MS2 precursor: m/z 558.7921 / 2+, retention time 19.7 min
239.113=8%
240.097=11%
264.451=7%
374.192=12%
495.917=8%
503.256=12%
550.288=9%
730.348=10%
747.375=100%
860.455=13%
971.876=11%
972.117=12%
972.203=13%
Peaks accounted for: y6 at 747.375; y7 at 860.455; y6(2+) at 374.192; y4 at 503.256; b2-NH3 at 240.097; y6-NH3 at 730.348; prec-NH3(2+) at 550.288; b2-H2O at 239.113
Interpretation: QQLPFNNQK (90%)
PTMs: none
Monoisotopic mass: 1115.5724 Da
Error: -2.4 ppm
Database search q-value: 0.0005
From protein: Uncharacterized protein (SS50377_13785, V6LNL7)
Organism: Spironucleus salmonicida
Neutral mass: 1115.570 Da

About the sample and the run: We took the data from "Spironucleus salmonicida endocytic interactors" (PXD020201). The sample derives from Spironucleus salmonicida. Proteins were subjected to digestion with trypsin. Spectra from Orbitrap Fusion Lumos.